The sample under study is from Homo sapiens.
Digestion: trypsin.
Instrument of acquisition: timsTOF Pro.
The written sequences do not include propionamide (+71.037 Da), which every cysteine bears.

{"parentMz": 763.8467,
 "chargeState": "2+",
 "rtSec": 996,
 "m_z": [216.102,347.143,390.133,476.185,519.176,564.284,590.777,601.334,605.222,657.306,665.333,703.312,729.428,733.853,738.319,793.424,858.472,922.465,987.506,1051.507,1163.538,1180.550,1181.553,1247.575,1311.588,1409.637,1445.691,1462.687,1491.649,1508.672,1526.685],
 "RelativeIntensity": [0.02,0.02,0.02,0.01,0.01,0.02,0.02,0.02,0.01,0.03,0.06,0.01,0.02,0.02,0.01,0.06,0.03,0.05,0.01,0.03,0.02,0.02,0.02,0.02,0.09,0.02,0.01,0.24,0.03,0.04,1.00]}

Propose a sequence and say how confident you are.
1) SQMEEEKTEM(ox)IR, probability 99%

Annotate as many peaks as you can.
347.143 -> b3+; 476.185 -> b4+; 564.284 -> y4+; 590.777 -> y9++; 601.334 -> y5-CH4SO+; 605.222 -> b5+; 665.333 -> y5+; 729.428 -> y6-CH4SO+; 793.424 -> y6+; 858.472 -> y7-CH4SO+; 922.465 -> y7+; 987.506 -> y8-CH4SO+; 1051.507 -> y8+; 1163.538 -> y9-NH3+; 1180.550 -> y9+; 1181.553 -> y9+ 13C; 1311.588 -> y10+; 1526.685 -> precursor+

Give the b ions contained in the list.
b3, b4 and b5.

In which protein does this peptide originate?
1-phosphatidylinositol 4,5-bisphosphate phosphodiesterase beta-1 (PLCB1, Q9NQ66), residues 1089 to 1100.